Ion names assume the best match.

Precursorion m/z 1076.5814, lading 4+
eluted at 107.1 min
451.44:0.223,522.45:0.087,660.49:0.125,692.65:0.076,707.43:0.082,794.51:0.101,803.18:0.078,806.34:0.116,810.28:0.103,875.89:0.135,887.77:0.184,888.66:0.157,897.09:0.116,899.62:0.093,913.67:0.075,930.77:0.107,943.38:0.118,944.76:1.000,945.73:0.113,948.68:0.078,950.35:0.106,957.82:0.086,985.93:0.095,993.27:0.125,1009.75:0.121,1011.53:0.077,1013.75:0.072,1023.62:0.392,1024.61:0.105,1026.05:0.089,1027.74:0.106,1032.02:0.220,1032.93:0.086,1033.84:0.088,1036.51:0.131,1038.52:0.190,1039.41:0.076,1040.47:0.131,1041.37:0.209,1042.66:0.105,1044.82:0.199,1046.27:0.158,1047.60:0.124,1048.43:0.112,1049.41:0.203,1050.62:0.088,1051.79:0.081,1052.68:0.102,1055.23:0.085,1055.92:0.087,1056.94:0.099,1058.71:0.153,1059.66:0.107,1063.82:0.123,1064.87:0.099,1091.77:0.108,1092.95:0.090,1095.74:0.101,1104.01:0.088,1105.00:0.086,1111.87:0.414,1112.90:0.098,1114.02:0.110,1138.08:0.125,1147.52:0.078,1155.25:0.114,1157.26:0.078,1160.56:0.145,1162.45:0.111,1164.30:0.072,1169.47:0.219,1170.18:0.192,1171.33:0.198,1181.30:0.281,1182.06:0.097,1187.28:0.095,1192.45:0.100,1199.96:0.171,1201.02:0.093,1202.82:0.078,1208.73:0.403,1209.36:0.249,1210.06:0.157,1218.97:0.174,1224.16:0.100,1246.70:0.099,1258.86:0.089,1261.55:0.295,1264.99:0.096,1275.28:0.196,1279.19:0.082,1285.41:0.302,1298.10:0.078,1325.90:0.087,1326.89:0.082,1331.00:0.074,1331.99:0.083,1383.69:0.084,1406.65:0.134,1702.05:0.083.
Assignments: 522.45 is y2, 1091.77 is y7, 1111.87 is y18^2+, 1208.73 is y20^2+, 1702.05 is y26^2+, 707.43 is b6, 944.76 is b14^2+, 993.27 is b15^2+, 1187.28 is b19^2+, 1285.41 is b33^3+, 451.44 is y1 or b8^2+, 1092.95 is y7 M+1
Best candidate: [Acetyl]-ATEHPEPPK[TMTpro]AELQLPPPPPPGHYGAWAAQELQAK[TMTpro] (99%)
Formula: C186[13C]14H302N46[15N]4O55; Precursor error: +5.6 ppm; Explained intensity: 22%; Bond coverage: 9 of 33; From protein: Splicing factor 3B subunit 2 (SF3B2, Q13435); Residues: 2-35; Organism: Homo sapiens; Order not shown by the fragments: A1-E6, K9-L14, P20-A27, A28-Q32

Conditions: Taxonomy: Homo sapiens. The sample: strain: Ramos; material: cells. The digestion used trypsin. Precursor fragmentation: CID. Expect fragment mass errors of up to 0.5 m/z.